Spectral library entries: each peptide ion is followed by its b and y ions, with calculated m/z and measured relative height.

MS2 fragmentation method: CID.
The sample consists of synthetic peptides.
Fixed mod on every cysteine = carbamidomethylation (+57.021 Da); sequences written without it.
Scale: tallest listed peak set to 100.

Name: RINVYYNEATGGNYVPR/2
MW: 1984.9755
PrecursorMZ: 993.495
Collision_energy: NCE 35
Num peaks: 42
371.2401 3 y3
384.2354 6 b3
432.2221 1 y8^2
483.3038 9 b4
526.7616 4 b8^2
534.3035 7 y4
562.2802 1 b9^2
589.2834 1 y11^2
612.8040 3 b10^2
641.3148 1 b11^2
646.3671 19 b5
648.3464 5 y5
669.8255 2 b12^2
670.8151 1 y12^2
705.3679 8 y6
726.8469 2 b13^2
752.3468 1 y13^2
762.3893 18 y7
808.3786 31 b14^2
809.4304 26 b6
857.9128 1 b15^2
858.9025 1 y15^2
863.4370 16 y8
906.4392 10 b16^2
923.4734 21 b7
934.4741 100 y9
1052.5160 67 b8
1063.5167 22 y10
1123.5531 27 b9
1177.5596 21 y11
1224.6007 16 b10
1281.6222 7 b11
1338.6437 13 b12
1340.6229 31 y12
1452.6866 18 b13
1503.6863 26 y13
1602.7546 10 y14
1615.7500 14 b14
1714.8184 37 b15
1716.7976 34 y15
1811.8711 5 b16
1829.8817 19 y16

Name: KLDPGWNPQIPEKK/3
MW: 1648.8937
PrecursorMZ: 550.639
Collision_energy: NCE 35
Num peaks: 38
179.1103 1 b3^2
242.1863 4 b2
251.1552 3 y4^2
256.1474 1 b5^2
275.2078 26 y2
307.6972 1 y5^2
349.1870 3 b6^2
357.2133 47 b3
371.7265 1 y6^2
404.2504 2 y3
406.2085 4 b7^2
420.2529 60 y7^2
454.2660 2 b4
477.2744 12 y8^2
501.3031 79 y4
511.2875 14 b5
518.7642 18 b9^2
570.3140 5 y9^2
575.3062 20 b10^2
598.8248 2 y10^2
614.3872 28 y5
623.8326 1 b11^2
647.3511 100 y11^2
688.3539 17 b12^2
697.3668 29 b6
704.8646 25 y12^2
742.4457 6 y6
761.4066 65 y13^2
811.4097 45 b7
839.4985 43 y7
908.4625 3 b8
953.5414 4 y8
1036.5210 9 b9
1139.6207 1 y9
1149.6051 10 b10
1196.6422 1 y10
1293.6949 1 y11
1375.7004 1 b12

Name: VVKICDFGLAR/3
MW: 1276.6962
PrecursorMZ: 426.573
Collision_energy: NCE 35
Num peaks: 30
175.1190 1 y1
180.1237 1 y3^2
199.1441 7 b2
208.6344 1 y4^2
220.6652 1 b4^2
246.1561 5 y2
282.1686 2 y5^2
300.6805 1 b5^2
327.2391 1 b3
339.6821 1 y6^2
358.1940 5 b6^2
359.2401 5 y3
416.2616 27 y4
419.6974 1 y7^2
431.7282 1 b7^2
440.3231 1 b4
460.2390 1 b8^2
476.2395 2 y8^2
540.2869 100 y9^2
552.2995 1 b10^2
563.3300 4 y5
589.8212 20 y10^2
600.3538 1 b5
678.3569 2 y6
715.3807 5 b6
838.3876 1 y7
862.4492 1 b7
919.4706 1 b8
951.4717 1 y8
1032.5547 1 b9

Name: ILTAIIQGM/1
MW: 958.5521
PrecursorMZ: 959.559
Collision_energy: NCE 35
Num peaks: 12
328.2231 2 b3
335.1384 3 y3
399.2602 31 b4
448.2224 14 y4
512.3442 100 b5
561.3065 6 y5
625.4283 92 b6
632.3436 7 y6
733.3913 13 y7
753.4869 88 b7
810.5084 64 b8
846.4753 1 y8

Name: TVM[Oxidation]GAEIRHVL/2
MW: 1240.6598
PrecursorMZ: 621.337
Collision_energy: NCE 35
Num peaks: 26
201.1234 2 b2
231.1703 1 y2
348.1588 3 b3
368.2292 5 y3
383.7321 1 y6^2
405.1802 1 b4
419.2507 1 y7^2
437.7262 2 b8^2
447.7614 3 y8^2
476.2173 1 b5
506.2556 36 b9^2
521.2791 81 y9^2
524.3303 34 y4
555.7899 100 b10^2
570.8134 5 y10^2
605.2599 5 b6
637.4144 13 y5
718.3440 2 b7
766.4570 16 y6
837.4941 5 y7
874.4451 9 b8
894.5156 23 y8
1011.5040 14 b9
1041.5510 11 y9
1110.5724 1 b10
1140.6194 1 y10

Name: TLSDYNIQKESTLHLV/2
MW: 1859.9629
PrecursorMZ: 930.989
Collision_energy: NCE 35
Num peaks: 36
302.1711 1 b3
368.2292 15 y3
417.1980 3 b4
481.3133 2 y4
532.2745 1 b9^2
580.2613 2 b5
582.3610 4 y5
584.3402 1 y10^2
596.7958 1 b10^2
640.3119 1 b11^2
641.3617 2 y11^2
669.3930 14 y6
690.8357 1 b12^2
694.3043 5 b6
722.8934 21 y12^2
747.3777 2 b13^2
780.4069 12 y13^2
798.4356 17 y7
807.3883 25 b7
815.9072 100 b14^2
823.9229 40 y14^2
872.4492 82 b15^2
880.4649 4 y15^2
935.4469 3 b8
1054.5891 18 y9
1063.5419 3 b9
1167.6732 11 y10
1192.5845 13 b10
1279.6165 10 b11
1281.7162 12 y11
1380.6642 5 b12
1444.7794 5 y12
1493.7482 34 b13
1559.8064 2 y13
1630.8071 2 b14
1646.8384 4 y14

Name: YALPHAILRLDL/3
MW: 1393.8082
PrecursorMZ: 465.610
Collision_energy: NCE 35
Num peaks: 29
132.1019 1 y1
235.1077 30 b2
247.1288 1 y2
291.6554 14 b5^2
315.2027 1 y5^2
327.1739 9 b6^2
348.1918 6 b3
360.2129 1 y3
371.7447 1 y6^2
383.7159 2 b7^2
407.2633 3 y7^2
440.2580 2 b8^2
445.2445 1 b4
475.7927 50 y8^2
516.3140 3 y4
518.3085 2 b9^2
524.3191 58 y9^2
574.8506 2 b10^2
580.8611 100 y10^2
616.3797 77 y11^2
629.3981 13 y5
632.3641 8 b11^2
653.3406 2 b6
742.4822 11 y6
766.4246 1 b7
813.5193 11 y7
879.5087 1 b8
950.5782 1 y8
1047.6310 1 y9

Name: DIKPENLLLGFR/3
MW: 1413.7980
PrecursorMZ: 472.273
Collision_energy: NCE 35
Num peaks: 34
175.1190 2 y1
179.1103 1 b3^2
190.1080 1 y3^2
227.6366 2 b4^2
229.1183 4 b2
246.6501 9 y4^2
292.1579 1 b5^2
303.1921 10 y5^2
322.1874 6 y2
349.1794 1 b6^2
357.2133 10 b3
359.7342 1 y6^2
379.2088 91 y3
405.7214 33 b7^2
416.7556 1 y7^2
454.2660 6 b4
462.2635 64 b8^2
481.2769 1 y8^2
492.2929 100 y4
518.8055 54 b9^2
529.8033 1 y9^2
547.3162 7 b10^2
583.3086 1 b5
593.8508 8 y10^2
605.3770 21 y5
620.8505 1 b11^2
650.3928 1 y11^2
697.3515 10 b6
718.4610 1 y6
810.4356 31 b7
923.5197 16 b8
961.5466 1 y8
1058.5994 1 y9
1093.6252 1 b10

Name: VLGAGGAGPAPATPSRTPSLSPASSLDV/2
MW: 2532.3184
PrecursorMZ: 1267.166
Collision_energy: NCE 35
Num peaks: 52
398.2398 1 b5
433.2293 1 y4
455.2613 2 b6
520.2613 4 y5
526.2984 6 b7
583.3198 4 b8
591.2985 2 y6
680.3726 5 b9
688.3512 44 y7
708.8701 2 y14^2
731.3940 3 b17^2
751.4097 32 b10
757.3965 3 y15^2
775.3832 27 y8
779.9205 1 b18^2
807.9203 2 y16^2
823.4365 2 b19^2
843.4388 1 y17^2
848.4625 4 b11
879.9785 6 b20^2
888.4673 3 y9
891.9653 9 y18^2
919.4996 22 b12
923.4945 6 b21^2
927.4838 4 y19^2
972.0209 6 b22^2
975.4993 8 y10
976.0102 8 y20^2
1004.5209 30 y21^2
1007.5394 19 b23^2
1020.5472 39 b13
1051.0554 12 b24^2
1072.5521 50 y11
1097.0609 24 y24^2
1117.6000 3 b14
1161.0902 40 y26^2
1173.5997 23 y12
1204.6321 11 b15
1208.6270 35 b27^2
1329.7009 10 y13
1360.7332 17 b16
1416.7329 3 y14
1461.7809 52 b17
1513.7856 100 y15
1558.8336 6 b18
1614.8334 46 y16
1645.8656 8 b19
1685.8705 3 y17
1758.9497 57 b20
1782.9232 96 y18
1845.9817 58 b21
1853.9603 4 y19

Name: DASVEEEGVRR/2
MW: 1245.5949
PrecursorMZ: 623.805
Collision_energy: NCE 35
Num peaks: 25
175.1190 1 y1
187.0713 1 b2
274.1034 2 b3
308.6799 3 y5^2
331.2201 1 y2
373.1718 8 b4
373.2012 8 y6^2
430.2885 1 y3
437.7225 1 y7^2
487.2567 9 y8^2
487.3099 9 y4
502.2144 1 b5
530.7727 7 y9^2
536.7489 1 b10^2
566.2913 100 y10^2
616.3525 2 y5
631.2570 1 b6
745.3951 2 y6
760.2996 1 b7
817.3210 1 b8
874.4377 1 y7
916.3894 1 b9
973.5061 1 y8
1060.5382 1 y9
1072.4906 6 b10

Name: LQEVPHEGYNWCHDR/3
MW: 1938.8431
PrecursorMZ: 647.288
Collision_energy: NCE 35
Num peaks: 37
214.1060 1 y3^2
242.1499 10 b2
290.1459 1 y2
294.1214 1 y4^2
371.1925 7 b3
387.1610 1 y5^2
417.2112 1 b7^2
427.2048 1 y3
444.1825 1 y6^2
470.2609 5 b4
525.7142 1 y7^2
527.2536 1 b9^2
554.2249 4 y8^2
567.3137 2 b5
584.2751 2 b10^2
587.2355 2 y4
618.7462 4 y9^2
677.3148 1 b11^2
687.2756 3 y10^2
704.3726 1 b6
735.8020 70 y11^2
757.3301 1 b12^2
773.3148 1 y5
785.3362 19 y12^2
825.8596 1 b13^2
833.4152 1 b7
849.8575 100 y13^2
883.3730 3 b14^2
887.3577 1 y6
890.4366 1 b8
913.8868 4 y14^2
1050.4210 1 y7
1053.5000 1 b9
1107.4425 1 y8
1167.5430 1 b10
1236.4851 1 y9
1470.5968 1 y11

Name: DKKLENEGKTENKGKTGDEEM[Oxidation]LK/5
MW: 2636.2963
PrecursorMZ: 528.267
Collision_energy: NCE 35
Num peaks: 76
204.1198 1 y3^2
205.4551 1 b5^3
243.1577 1 b4^2
243.4694 1 b6^3
244.1292 3 b2
260.1969 1 y2
286.4836 1 b7^3
305.4908 1 b8^3
307.6790 1 b5^2
333.1624 1 y5^2
348.1891 1 b9^3
356.1743 1 y9^3
364.7005 1 b6^2
372.2242 2 b3
381.8717 1 b10^3
390.6758 1 y6^2
407.2323 5 y3
417.8798 3 y11^3
419.1866 1 y7^2
424.8859 2 b11^3
429.2218 5 b7^2
457.7325 4 b8^2
462.9002 2 b12^3
469.7104 4 y8^2
485.3082 9 b4
498.9083 19 y13^3
505.5985 100 b13^3
521.7800 3 b9^2
532.5909 3 y14^3
533.7579 1 y9^2
536.2748 4 y4
562.2686 19 y10^2
572.3038 5 b10^2
575.2892 7 y15^3
600.9865 6 b16^3
614.3508 7 b5
626.3161 9 y11^2
636.8251 21 b11^2
637.3105 21 y17^3
658.3360 4 b18^3
665.3174 12 y5
675.3249 15 y18^3
683.3376 6 y12^2
693.8466 2 b12^2
701.3502 2 b19^3
718.3391 2 y19^3
728.3937 1 b6
744.3644 5 b20^3
747.8589 2 y13^2
757.8941 1 b13^2
780.3444 2 y6
786.4048 1 b14^2
793.3762 7 b21^3
798.3827 6 y14^2
798.7321 6 y21^3
831.0709 1 b22^3
837.3658 3 y7
841.4304 1 y22^3
850.4523 1 b15^2
857.4363 2 b7
862.4302 1 y15^2
890.9409 1 y16^2
914.4578 1 b8
929.4869 1 b17^2
938.4135 3 y8
955.4622 1 y17^2
987.0004 1 b18^2
1012.4837 1 y18^2
1042.5527 1 b9
1051.5216 1 b19^2
1066.5085 1 y9
1077.0050 1 y19^2
1116.0430 1 b20^2
1123.5299 1 y10
1143.6005 1 b10
1189.5607 1 b21^2

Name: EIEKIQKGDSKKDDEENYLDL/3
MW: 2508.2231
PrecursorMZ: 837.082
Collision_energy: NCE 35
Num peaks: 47
243.1339 1 b2
247.1288 9 y2
307.1814 1 b5^2
360.2129 9 y3
371.2107 3 b6^2
372.1765 5 b3
435.2582 1 b7^2
500.2715 15 b4
521.2824 15 b9^2
523.2762 7 y4
613.3555 9 b5
627.2802 6 y10^2
637.3192 11 y5
691.3277 6 y11^2
692.8934 16 b12^2
734.8438 57 y12^2
741.4141 18 b6
766.3618 15 y6
792.3572 9 y13^2
807.9203 39 b14^2
869.5091 12 b7
872.4416 26 b15^2
884.9154 10 y15^2
895.4044 14 y7
926.5306 6 b8
936.9629 15 b16^2
993.9844 15 b17^2
1005.4868 16 y17^2
1010.4313 6 y8
1041.5575 29 b9
1069.5342 18 y18^2
1075.5160 100 b18^2
1125.4583 27 y9
1128.5895 3 b10
1134.0555 32 y19^2
1189.5715 30 b20^2
1190.5975 34 y20^2
1253.5532 4 y10
1256.6844 1 b11
1381.6482 1 y11
1384.7794 1 b12
1468.6802 2 y12
1499.8064 1 b13
1583.7072 1 y13
1614.8334 1 b14
1768.8236 1 y15
1872.9186 1 b16